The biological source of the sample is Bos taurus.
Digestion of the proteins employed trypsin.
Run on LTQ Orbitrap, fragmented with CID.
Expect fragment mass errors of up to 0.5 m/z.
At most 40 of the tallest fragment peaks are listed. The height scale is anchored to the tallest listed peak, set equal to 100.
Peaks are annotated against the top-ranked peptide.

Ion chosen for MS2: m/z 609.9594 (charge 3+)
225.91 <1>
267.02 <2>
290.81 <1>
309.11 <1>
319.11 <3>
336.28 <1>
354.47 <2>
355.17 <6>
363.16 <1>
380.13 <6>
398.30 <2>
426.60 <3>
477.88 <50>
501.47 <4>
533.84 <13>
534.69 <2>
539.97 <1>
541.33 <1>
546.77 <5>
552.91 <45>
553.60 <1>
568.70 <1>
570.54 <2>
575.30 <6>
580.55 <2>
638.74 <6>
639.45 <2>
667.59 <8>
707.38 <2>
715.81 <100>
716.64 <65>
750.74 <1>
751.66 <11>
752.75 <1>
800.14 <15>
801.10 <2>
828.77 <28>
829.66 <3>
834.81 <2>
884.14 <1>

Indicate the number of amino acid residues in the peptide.
20 residues.

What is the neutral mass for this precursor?
1826.856 Da, from (m/z − 1.00728) × 3.

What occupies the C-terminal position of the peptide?
Arginine [R].

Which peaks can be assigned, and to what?
319.11 [y(3) +SGR], 715.81 [y(15) 2+], 477.88 [y(15) 3+], 751.66 [y(16) 2+ +A], 501.47 [y(16) 3+], 800.14 [y(17) 2+ +P], 533.84 [y(17) 3+], 828.77 [y(18) 2+ +G], 552.91 [y(18) 3+], 398.30 [b(5)], 380.13 [b(5)-H2O], 667.59 [y(14) 2+ or b(15)-H2O 2+]

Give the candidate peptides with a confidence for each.
ATGPAPGPSGERESGASSGR (confidence 99%)

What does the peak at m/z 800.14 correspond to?
For m/z 800.14, the assignment is y(17) 2+: the last 17 residues (PAPGPSGERESGASSGR), charge 2+.

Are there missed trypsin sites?
Missed cleavages: 1; C-terminal to R12.